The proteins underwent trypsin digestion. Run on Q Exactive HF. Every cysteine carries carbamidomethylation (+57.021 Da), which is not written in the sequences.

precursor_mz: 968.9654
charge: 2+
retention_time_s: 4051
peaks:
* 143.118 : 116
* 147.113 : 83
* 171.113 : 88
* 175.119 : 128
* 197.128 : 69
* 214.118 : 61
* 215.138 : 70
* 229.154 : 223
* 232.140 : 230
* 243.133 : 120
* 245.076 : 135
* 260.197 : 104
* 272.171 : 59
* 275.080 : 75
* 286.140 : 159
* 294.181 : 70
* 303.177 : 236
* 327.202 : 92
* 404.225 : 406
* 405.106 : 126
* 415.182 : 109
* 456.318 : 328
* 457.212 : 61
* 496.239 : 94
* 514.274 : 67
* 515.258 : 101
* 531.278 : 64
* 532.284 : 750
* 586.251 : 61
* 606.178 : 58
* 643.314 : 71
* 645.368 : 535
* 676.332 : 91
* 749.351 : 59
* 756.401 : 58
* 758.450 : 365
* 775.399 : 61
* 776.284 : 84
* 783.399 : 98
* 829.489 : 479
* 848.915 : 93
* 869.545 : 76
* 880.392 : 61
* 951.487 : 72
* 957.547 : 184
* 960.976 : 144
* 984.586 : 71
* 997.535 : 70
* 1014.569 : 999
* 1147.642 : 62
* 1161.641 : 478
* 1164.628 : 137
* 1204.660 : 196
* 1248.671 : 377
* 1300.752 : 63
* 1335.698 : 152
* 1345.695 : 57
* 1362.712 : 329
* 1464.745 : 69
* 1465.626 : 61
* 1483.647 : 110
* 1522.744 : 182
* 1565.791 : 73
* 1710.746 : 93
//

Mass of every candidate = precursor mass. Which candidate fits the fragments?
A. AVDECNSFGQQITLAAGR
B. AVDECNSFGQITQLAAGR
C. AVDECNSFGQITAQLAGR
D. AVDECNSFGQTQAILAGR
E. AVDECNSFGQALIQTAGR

AVDECNSFGQALIQTAGR, candidate E.

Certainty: 0.99
Explained peaks:
ion	m/z
y1	175.12
y2	232.14
y3	303.18
y4	404.23
y5	532.28
y6	645.37
y7	758.45
y8	829.49
y9	957.55
y10	1014.57
y11	1161.64
y12	1248.67
y13	1362.71
y14	1522.74
b2	171.11
b3	286.14
b4	415.18
b7	776.28
y5-H2O	514.27
y5-NH3	515.26
y10-NH3	997.54
y13-NH3	1345.70
a2	143.12
internal-DE	245.08
internal-CN	275.08
internal-DEC	405.11